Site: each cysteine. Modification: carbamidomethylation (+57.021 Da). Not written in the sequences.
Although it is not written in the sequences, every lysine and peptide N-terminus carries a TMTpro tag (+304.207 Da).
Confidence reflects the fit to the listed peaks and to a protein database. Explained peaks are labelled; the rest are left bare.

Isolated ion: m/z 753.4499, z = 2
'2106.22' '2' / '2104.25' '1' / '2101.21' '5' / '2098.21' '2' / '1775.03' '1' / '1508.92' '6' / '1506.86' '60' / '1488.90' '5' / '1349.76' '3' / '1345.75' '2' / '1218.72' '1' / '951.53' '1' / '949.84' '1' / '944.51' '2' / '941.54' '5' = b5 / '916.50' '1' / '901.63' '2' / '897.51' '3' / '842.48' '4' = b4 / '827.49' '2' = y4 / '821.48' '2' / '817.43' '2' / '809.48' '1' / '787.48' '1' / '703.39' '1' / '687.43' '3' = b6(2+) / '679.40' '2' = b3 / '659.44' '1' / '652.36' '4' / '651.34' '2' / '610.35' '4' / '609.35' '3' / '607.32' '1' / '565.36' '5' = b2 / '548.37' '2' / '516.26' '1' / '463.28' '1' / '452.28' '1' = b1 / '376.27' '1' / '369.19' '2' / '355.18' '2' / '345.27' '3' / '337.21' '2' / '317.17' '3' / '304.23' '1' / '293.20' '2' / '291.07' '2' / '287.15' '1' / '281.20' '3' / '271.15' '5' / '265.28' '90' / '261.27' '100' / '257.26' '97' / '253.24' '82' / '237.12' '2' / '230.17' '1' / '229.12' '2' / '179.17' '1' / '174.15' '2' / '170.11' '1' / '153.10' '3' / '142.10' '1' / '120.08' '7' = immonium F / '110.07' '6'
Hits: {"FINYVKN": 0.80, "anything else": 0.20}

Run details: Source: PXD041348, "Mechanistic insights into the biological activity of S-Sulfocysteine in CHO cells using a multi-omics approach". Sample from Cricetulus griseus. Conditions of this sample: run type: fraction series; strain: CHO-K1 GS; material: cells; extract: tryptic peptides, high pH reversed-phase fraction; fraction: fraction 4. Enzyme: trypsin. Recorded on timsTOF Pro.